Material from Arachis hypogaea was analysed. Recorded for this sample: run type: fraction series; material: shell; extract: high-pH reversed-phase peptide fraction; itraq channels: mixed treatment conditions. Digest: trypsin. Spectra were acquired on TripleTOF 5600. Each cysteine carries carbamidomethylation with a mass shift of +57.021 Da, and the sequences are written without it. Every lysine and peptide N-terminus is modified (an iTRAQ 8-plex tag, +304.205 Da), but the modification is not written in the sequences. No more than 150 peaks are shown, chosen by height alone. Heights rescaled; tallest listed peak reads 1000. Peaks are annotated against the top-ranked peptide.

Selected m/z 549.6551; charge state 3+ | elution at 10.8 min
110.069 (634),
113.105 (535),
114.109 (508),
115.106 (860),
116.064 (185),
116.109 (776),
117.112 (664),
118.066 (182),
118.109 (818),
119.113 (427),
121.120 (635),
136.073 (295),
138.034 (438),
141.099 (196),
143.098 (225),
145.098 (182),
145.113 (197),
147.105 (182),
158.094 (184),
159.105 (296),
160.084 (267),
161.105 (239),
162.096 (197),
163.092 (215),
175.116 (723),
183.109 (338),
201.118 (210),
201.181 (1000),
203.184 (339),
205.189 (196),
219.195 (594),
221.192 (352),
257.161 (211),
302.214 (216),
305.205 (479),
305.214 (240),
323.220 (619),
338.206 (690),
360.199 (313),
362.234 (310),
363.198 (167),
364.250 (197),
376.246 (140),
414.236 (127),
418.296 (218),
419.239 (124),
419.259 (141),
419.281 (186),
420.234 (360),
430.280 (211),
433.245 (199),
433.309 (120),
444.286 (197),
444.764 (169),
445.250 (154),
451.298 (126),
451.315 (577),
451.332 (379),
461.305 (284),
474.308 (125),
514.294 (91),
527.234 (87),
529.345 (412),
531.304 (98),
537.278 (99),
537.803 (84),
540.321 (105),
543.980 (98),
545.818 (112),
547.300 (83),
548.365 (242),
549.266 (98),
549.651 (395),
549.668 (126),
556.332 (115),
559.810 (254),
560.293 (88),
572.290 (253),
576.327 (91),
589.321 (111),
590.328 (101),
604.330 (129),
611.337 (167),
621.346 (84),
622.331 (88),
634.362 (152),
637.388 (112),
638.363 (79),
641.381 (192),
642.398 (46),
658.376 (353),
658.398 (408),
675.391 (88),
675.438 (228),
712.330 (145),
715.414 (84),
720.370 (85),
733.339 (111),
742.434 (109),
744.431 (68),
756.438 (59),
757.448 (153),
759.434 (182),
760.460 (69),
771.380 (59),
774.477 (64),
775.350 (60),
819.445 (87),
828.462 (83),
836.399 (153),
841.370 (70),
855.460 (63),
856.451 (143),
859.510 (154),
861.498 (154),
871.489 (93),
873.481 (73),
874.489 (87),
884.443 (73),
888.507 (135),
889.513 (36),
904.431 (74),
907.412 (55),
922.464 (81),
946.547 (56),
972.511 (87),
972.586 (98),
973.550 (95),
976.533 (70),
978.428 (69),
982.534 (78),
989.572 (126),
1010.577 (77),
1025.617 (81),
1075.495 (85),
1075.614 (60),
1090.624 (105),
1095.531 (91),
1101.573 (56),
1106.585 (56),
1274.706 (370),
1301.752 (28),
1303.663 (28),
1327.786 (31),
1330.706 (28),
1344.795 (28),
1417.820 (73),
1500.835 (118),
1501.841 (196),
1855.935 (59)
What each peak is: tag reporter = 115.106, tag reporter = 118.109, tag reporter = 116.109, y1 = 175.116, b3 2+ = 338.206, tag reporter = 117.112, tag reporter = 121.120, tag reporter = 113.105, tag reporter = 114.109, tag reporter = 119.113, y5 = 529.345, y6 = 658.398, precursor 3+ = 549.651, b9 = 1274.706, b3-NH3 = 658.376, b1 = 461.305, b7 2+ = 559.810, intact tag = 305.214, y4 = 430.280, y2-NH3 = 257.161, y1-NH3 = 158.094, y7 = 759.434, b5 2+ = 444.764, y10 3+ = 363.198, b4-NH3 = 757.448, y8-NH3 = 856.451, b5 = 888.507, b6 = 989.572, precursor-NH3 3+ = 543.980, b5-NH3 = 871.489, y8 = 873.481, b4 = 774.477, y8-H2O = 855.460, b7-NH3 = 1101.573, b5 M+1 = 889.513
Best candidate: RVDVNTEVGVVR - confident
Mods: only the fixed ones; Chemical formula: C63[13C]7H123N22[15N]O22; Theoretical neutral mass: 1645.9418 Da; Precursor mass error: +1.0 ppm; Bond coverage: 10 of 11; From protein: DNA-directed RNA polymerase subunit beta (Ahy_A10g051073, A0A445BBG2); Taxon: Arachis hypogaea; Precursor neutral mass: 1645.943 Da